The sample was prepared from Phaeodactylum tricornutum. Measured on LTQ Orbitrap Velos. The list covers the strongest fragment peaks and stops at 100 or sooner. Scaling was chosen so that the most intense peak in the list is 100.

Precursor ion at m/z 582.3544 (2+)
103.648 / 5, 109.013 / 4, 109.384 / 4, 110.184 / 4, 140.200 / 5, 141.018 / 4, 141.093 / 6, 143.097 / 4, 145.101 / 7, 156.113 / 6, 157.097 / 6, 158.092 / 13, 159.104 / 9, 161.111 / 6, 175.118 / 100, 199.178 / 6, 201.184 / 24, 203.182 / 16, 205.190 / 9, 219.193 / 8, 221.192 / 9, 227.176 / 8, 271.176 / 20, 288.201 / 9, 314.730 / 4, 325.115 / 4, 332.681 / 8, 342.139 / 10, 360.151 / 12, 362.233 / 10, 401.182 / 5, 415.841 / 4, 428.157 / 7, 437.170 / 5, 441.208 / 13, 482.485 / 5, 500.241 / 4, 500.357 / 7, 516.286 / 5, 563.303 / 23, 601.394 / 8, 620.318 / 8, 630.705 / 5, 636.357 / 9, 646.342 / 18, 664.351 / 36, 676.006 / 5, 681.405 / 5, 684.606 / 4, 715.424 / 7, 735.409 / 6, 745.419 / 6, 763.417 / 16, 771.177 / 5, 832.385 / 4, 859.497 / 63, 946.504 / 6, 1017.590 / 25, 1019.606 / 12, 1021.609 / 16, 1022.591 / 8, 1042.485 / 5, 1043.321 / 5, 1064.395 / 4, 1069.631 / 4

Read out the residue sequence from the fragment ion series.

The 2+ precursor ion, m/z 582.3544, has neutral mass 1162.694 Da.

y ladder as read from the C-terminus, with water plus a proton (19.018) as the base:
y1 175.118: +156.100 = R
y2 288.201: +113.083 = L/I
y4 500.357: +212.156 = tentatively L/I + V, order unknown
y5 601.394: +101.037 = T
y6 715.424: +114.030 = N
Mass difference, last y ion to MH+: 448.28 = tentatively G + S, after taking off the terminal +304.21, order unknown

Reading the b ions from the N-terminus, with a proton (1.007) as the start:
b1 362.233: +361.226 = G with the terminal +304.21
b3 563.303: +201.070 = tentatively N + S, order unknown
b4 664.351: +101.048 = T
b5 763.417: +99.066 = V
Last b ion to MH+ minus water: 382.27 = unidentified residues

From b 362.233, y 715.424 and the neutral mass: 87.05 = S
From b 763.417, y 288.201 and the neutral mass: 113.09 = L/I

With a calculated mass of 1162.698 Da, (+304.21)-GSNTVLLR is the matched peptide. Telling L from I takes more than these masses.

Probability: 0.99
Labelled peaks: 158.092 (y1-NH3); 175.118 (y1); 199.178 (LL-CO internal); 227.176 (LL internal); 271.176 (y2-NH3); 288.201 (y2); 362.233 (b1); 500.357 (y4); 563.303 (b3); 601.394 (y5); 636.357 (a4); 646.342 (b4-H2O); 664.351 (b4); 715.424 (y6); 745.419 (b5-H2O); 763.417 (b5); 859.497 (b6-NH3)